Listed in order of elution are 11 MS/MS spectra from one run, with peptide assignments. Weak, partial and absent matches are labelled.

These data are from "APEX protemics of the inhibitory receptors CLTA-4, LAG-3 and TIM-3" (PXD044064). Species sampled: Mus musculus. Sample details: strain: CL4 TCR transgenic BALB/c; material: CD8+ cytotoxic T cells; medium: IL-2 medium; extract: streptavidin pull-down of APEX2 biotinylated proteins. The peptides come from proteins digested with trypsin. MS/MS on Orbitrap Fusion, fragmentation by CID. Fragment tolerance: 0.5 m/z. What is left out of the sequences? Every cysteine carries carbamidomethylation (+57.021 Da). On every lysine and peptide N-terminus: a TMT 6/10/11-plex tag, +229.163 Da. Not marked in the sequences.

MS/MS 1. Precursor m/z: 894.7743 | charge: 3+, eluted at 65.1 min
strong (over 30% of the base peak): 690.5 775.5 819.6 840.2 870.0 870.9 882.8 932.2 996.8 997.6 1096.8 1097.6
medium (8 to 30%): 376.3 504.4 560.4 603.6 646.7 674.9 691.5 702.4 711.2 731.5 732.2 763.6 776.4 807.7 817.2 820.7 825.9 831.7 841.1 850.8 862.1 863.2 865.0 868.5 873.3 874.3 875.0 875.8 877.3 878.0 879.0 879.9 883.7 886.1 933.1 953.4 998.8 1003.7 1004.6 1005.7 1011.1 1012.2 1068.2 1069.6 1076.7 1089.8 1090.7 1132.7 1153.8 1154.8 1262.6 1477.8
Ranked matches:
* YGAQCTSAHSQEELAEWQK at M+1, 0.95
PTMs: only the fixed ones; Share of listed intensity explained: 37%; Backbone bonds with an ion: 11 of 18; Taxon: Mus musculus
Peak annotations:
- b16++, 996.8
- b13++, 840.2
- b15++, 932.2
- y3+, 690.5
- b12++, 775.5
- y4+, 819.6
- b7+, 997.6
- b18++, 1153.8
- b9++, 603.6
- y2+, 504.4
- y4+ isotope, 820.7
- b17++, 1089.8
- y1+, 376.3
- y3+ isotope, 691.5
- b11++, 711.2
- y11++, 807.7
- y7+, 1132.7
- y6+, 1003.7
- b10++, 646.7

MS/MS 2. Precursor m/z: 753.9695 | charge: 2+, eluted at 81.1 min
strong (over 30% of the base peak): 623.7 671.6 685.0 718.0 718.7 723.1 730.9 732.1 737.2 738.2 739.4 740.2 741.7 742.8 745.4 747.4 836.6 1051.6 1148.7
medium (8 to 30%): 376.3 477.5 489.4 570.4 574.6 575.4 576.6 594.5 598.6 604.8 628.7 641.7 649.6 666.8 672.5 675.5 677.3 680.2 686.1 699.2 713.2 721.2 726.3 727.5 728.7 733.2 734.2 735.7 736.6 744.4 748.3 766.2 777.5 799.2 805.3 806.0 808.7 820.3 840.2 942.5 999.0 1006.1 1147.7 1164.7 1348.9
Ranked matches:
* LINTPYVTK, 0.99
PTMs: only the fixed ones; Share of listed intensity explained: 21%; Backbone bonds with an ion: 8 of 8; Specificity: one end was not made by the enzyme
Peak annotations:
- y4+, 739.4
- y5+, 836.6
- precursor-H2O++, 745.4
- b4+, 671.6
- y7+, 1051.6
- y1+, 376.3
- y8-NH3+, 1147.7
- y3+, 576.6
- b3+, 570.4
- y2+, 477.5
- y8+, 1164.7

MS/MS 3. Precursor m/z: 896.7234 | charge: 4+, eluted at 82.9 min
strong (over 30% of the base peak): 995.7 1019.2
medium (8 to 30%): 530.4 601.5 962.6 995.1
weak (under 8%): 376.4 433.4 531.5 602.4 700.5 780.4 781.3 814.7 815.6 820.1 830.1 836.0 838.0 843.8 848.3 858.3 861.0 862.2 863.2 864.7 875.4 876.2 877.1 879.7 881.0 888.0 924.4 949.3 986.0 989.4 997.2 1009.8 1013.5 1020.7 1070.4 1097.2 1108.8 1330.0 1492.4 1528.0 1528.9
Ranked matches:
* N[Deamidated]HKEEMSQLTGQNSGDVNVEINVAPGK, 0.35
* NHKEEMSQLTGQN[Deamidated]SGDVNVEINVAPGK, 0.15
* NHKEEMSQLTGQNSGDVNVEIN[Deamidated]VAPGK, 0.10
* NHKEEMSQ[Deamidated]LTGQNSGDVNVEINVAPGK, 0.10
Peak annotations (first sequence):
- b24+++, 1019.2
- y3+, 530.4
- b23+++, 995.1
- y4+, 601.5
- b22+++, 962.6
- b21+++, 924.4
- b24++, 1528.0
- y3+ isotope, 531.5
- b19+++, 843.8
- y4+ isotope, 602.4

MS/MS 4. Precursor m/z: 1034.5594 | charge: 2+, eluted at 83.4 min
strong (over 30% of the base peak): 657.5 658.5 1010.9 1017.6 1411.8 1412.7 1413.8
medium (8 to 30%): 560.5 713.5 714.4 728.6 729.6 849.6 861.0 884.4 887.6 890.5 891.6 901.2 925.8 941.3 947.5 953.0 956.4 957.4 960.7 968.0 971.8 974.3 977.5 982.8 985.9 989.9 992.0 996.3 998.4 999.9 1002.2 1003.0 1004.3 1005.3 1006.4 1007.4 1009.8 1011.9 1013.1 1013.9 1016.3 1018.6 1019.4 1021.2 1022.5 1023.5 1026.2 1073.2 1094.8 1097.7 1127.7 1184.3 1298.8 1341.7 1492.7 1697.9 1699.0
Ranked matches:
* AAPGSGTSTFSFAPPSK, 0.50
Peak annotations:
- y4+, 657.5
- y4+ isotope, 658.5
- b13+, 1411.8
- y5+ or y12++, 728.6
- y3+, 560.5

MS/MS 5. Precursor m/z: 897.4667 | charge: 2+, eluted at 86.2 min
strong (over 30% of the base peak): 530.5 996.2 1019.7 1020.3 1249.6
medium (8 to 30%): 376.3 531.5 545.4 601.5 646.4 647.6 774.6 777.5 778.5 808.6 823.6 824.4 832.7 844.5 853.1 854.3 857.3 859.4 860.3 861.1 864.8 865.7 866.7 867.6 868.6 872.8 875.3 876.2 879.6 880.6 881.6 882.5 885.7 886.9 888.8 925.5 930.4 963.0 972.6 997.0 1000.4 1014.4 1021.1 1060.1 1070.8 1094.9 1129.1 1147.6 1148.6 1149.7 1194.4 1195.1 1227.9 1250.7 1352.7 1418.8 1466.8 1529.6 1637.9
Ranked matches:
* VTDTNVILSMDNSR, 0.55
Peak annotations:
- y11+, 1249.6
- b3+, 545.4
- b6+, 859.4
- y11+ isotope, 1250.7
- y10+, 1148.6
- b11+, 1418.8
- y3+, 376.3
- y10+ isotope, 1149.7
- b4+, 646.4
- b7+, 972.6

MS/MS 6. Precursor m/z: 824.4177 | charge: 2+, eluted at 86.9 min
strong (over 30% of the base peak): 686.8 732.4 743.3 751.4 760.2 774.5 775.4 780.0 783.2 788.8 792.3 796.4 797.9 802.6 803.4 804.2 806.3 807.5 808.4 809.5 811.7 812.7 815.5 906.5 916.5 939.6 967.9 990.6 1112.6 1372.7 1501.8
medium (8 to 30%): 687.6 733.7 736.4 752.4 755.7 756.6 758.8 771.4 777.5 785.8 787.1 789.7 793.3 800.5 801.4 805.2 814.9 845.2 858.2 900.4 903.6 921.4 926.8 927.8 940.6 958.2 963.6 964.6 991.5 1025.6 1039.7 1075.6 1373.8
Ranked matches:
* ELTTEIDNNIEQ, 0.70
Peak annotations:
- b10+, 1372.7
- b6+, 916.5
- y6+, 732.4
- b11+, 1501.8
- precursor-H2O++, 815.5
- b10+ isotope, 1373.8
- y9+, 1075.6

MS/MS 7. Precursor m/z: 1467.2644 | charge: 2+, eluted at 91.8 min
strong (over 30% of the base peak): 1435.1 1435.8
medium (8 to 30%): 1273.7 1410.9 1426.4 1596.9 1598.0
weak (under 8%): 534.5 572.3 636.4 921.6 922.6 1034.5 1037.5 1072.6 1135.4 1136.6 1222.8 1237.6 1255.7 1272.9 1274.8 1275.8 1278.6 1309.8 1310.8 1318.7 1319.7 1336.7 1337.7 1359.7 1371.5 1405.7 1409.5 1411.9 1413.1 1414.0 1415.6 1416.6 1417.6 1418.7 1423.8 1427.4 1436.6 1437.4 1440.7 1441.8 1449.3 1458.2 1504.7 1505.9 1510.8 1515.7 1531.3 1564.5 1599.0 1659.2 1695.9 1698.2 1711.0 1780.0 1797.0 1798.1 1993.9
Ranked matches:
* M[Oxidation]SGDLSSNVTVSVTSSTISSNVASK at M+1, 0.99
PTMs: oxidation on M1; Share of listed intensity explained: 28%; Backbone bonds with an ion: 11 of 24; Taxon: Homo sapiens
Peak annotations:
- y14+, 1596.9
- y12+, 1410.9
- y14+ isotope, 1598.0
- y12+ isotope, 1411.9
- y16+ isotope, 1798.1
- b11+, 1336.7
- y16+, 1797.0
- b9+, 1136.6
- y7+, 921.6
- b11-H2O+, 1318.7
- b11+ isotope, 1337.7
- y11+, 1309.8
- b4+, 636.4
- y11+ isotope, 1310.8
- y10+, 1222.8
- b13-H2O+, 1504.7
- b12+, 1423.8
- y15+, 1695.9
- y3+, 534.5
- y7+ isotope, 922.6
- b8+, 1037.5
- b15+, 1711.0

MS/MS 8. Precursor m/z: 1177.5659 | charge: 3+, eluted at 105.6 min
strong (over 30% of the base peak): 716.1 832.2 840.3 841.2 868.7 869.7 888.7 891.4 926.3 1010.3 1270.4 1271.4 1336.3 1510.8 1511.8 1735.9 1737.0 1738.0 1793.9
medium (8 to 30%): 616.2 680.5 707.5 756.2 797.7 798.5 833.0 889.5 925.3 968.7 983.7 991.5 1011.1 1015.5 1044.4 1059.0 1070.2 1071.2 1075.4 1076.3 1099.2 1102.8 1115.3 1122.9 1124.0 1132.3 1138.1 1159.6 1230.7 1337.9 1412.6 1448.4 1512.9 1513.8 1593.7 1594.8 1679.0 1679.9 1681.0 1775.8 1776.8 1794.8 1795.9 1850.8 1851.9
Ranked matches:
* N[Deamidated]SMHVDMADEAYSIGPAPSQQSYLAMEK at M+1, 0.75
Peak annotations:
- y14++, 868.7
- y14+ isotope, 1737.0
- y14+, 1735.9
- y11+, 1510.8
- y11+ isotope, 1511.8
- b15++, 926.3
- b17++, 1010.3
- y13++, 840.3
- y13+ isotope, 1679.9
- y13+, 1679.0
- y11++, 756.2
- b21++, 1230.7
- b15+, 1851.9
- y15++, 925.3
- y27++, 1593.7
- y6+, 983.7
- y4+, 707.5
- b24++, 1412.6
- b18++, 1059.0
- b19++, 1102.8
- y16++, 968.7

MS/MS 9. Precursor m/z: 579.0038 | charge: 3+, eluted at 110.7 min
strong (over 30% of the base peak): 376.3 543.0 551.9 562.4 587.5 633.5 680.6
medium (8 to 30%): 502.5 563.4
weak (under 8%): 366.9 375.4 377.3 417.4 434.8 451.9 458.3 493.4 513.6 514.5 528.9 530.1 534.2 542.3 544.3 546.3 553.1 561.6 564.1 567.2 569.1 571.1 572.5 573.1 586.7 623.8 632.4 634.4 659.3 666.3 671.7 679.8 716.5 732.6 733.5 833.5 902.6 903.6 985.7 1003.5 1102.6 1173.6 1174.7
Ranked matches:
* SGTALGWTVAWK, 0.99
PTMs: only the fixed ones; Share of listed intensity explained: 89%; Backbone bonds with an ion: 6 of 11; Taxon: Streptomyces avidinii; Specificity: one end was not made by the enzyme
Peak annotations:
- b9-H2O++, 543.0
- b11++, 680.6
- y2+, 562.4
- b10++, 587.5
- y1+, 376.3
- b9++, 551.9
- y3+, 633.5
- b8++, 502.5
- y2+ isotope, 563.4
- y3+ isotope, 634.4
- b8-H2O++, 493.4
- b10+, 1173.6
- precursor-H2O+++, 573.1
- b7+, 902.6
- y4+, 732.6
- b7++, 451.9
- y1+ isotope, 377.3
- b8-H2O+, 985.7
- b6+, 716.5
- y7-H2O++, 530.1
- b10+ isotope, 1174.7
- b8+, 1003.5
- y4+ isotope, 733.5
- b7+ isotope, 903.6

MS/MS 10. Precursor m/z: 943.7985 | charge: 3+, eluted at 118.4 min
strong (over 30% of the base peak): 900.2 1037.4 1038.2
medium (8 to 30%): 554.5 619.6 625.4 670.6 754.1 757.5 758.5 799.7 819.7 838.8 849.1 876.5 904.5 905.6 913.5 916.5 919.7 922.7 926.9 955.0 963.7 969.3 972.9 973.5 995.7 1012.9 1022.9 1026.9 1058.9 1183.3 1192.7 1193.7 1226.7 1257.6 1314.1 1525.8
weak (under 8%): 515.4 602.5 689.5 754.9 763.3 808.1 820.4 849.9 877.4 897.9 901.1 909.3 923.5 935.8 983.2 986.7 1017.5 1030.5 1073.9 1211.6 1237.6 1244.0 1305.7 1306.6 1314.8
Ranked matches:
* EMAQYASNITSVLCQFPSQQIAN, 0.85
PTMs: only the fixed ones; Share of listed intensity explained: 30%; Backbone bonds with an ion: 6 of 22; Taxon: Mus musculus; Specificity: one end was not made by the enzyme
Peak annotations:
- b16++, 1037.4
- b12-H2O++, 754.1
- b13++, 819.7
- y7+, 757.5
- b15++, 963.7
- b9++, 619.6
- y8+, 904.5
- y10+, 1192.7
- y7+ isotope, 758.5
- y10+ isotope, 1193.7
- b9+, 1237.6
- b12++, 763.3
- y11+, 1305.7
- y11+ isotope, 1306.6
- b4+, 689.5

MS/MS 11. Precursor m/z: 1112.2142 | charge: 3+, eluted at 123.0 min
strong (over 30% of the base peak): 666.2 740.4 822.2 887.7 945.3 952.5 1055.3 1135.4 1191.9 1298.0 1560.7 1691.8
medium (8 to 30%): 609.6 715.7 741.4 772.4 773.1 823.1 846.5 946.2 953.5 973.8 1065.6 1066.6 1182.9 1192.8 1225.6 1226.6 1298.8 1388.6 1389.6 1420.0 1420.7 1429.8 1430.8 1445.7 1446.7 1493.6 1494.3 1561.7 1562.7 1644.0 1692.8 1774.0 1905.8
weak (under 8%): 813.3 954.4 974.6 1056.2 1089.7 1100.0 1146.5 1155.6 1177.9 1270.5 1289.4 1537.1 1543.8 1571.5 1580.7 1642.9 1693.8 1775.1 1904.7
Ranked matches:
* VFHYVLDNLVNVMN[Deamidated]GYCLPDPFFSSR at M+1, 0.90
PTMs: deamidation on N14; Share of listed intensity explained: 85%; Backbone bonds with an ion: 15 of 25; Taxon: Mus musculus
Peak annotations:
- b12++, 822.2
- b18++, 1191.9
- y8+, 952.5
- b20++, 1298.0
- y13+, 1560.7
- b13++, 887.7
- y6+, 740.4
- y14+, 1691.8
- b16++, 1055.3
- b17++, 1135.4
- b9++, 666.2
- b14++, 945.3
- y8+ isotope, 953.5
- y13+ isotope, 1561.7
- b10++, 715.7
- b23++, 1493.6
- y14+ isotope, 1692.8
- b15++, 973.8
- y9+, 1065.6
- b22++, 1420.0
- b11++ or y13-NH3++, 772.4
- y10+, 1225.6
- y12+, 1445.7
- y6+ isotope, 741.4
- y9+ isotope, 1066.6
- b10+ or y24++, 1429.8
- y10+ isotope, 1226.6
- b8++, 609.6
- y16+ isotope, 1905.8
- b18-H2O++, 1182.9
- y14++, 846.5
- y12+ isotope, 1446.7
- y11+, 1388.6
- y25-H2O++, 1494.3
- y11+ isotope, 1389.6
- b13+, 1774.0
- b12+ isotope, 1644.0
- y24-H2O++, 1420.7
- y16+, 1904.7
- b12+, 1642.9
- b24++, 1537.1
- b13+ isotope, 1775.1
- b25-H2O++, 1571.5
- b11+, 1543.8